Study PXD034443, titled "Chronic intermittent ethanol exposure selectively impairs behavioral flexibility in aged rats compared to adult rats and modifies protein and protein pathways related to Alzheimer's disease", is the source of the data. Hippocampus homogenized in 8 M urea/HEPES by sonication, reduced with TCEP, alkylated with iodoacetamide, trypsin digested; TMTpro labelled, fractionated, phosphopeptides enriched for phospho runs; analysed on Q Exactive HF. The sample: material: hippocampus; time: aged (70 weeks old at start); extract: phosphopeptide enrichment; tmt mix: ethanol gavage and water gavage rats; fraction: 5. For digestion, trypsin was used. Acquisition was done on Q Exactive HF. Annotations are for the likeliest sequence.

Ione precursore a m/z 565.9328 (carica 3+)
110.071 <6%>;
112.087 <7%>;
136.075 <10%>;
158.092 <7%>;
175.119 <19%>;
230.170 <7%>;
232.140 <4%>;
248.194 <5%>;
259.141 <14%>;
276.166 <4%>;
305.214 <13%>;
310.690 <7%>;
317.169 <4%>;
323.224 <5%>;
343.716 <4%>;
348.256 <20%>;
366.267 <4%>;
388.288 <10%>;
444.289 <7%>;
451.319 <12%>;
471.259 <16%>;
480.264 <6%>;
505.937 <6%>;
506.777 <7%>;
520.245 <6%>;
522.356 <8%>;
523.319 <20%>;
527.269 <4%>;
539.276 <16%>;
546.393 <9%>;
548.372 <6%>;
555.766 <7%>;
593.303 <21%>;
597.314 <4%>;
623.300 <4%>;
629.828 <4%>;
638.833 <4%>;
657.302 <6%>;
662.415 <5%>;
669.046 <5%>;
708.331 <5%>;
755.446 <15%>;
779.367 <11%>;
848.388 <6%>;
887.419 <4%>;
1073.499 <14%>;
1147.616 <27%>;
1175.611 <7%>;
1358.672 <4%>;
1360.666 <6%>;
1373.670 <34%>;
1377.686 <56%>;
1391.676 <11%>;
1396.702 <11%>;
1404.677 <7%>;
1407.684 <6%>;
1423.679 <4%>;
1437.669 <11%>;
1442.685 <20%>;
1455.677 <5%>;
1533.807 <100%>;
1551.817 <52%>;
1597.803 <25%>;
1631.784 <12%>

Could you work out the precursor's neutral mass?
It comes to 1694.777 Da, via (m/z − 1.00728) × 3.

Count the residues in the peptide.
Length: 11 residues.

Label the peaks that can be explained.
175.119 y1 +R; 276.166 y2 +T; 657.302 y5 +AYM[Oxidation]; 343.716 b3++ +[TMTpro]-RPQ; 520.245 b6++ +S[Phospho]AD; 555.766 b7++ +A; 158.092 y1-NH3; 259.141 y2-NH3; 593.303 y5-CH4SO; 708.331 y6-CH4SO; 779.367 y7-CH4SO; 755.446 b4-H3PO4; 471.259 b6-H3PO4++; 506.777 b7-H3PO4++; 1175.611 b8-H3PO4; 112.087 immonium R-NH3; 136.075 immonium Y; 305.214 whole tag

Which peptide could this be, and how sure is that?
[TMTpro]-RPQS[Phospho]ADAYM[Oxidation]TR, confident

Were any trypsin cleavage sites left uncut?
None.

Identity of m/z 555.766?
m/z 555.766: b7++, the first 7 residues (RPQSADA), charge 2+.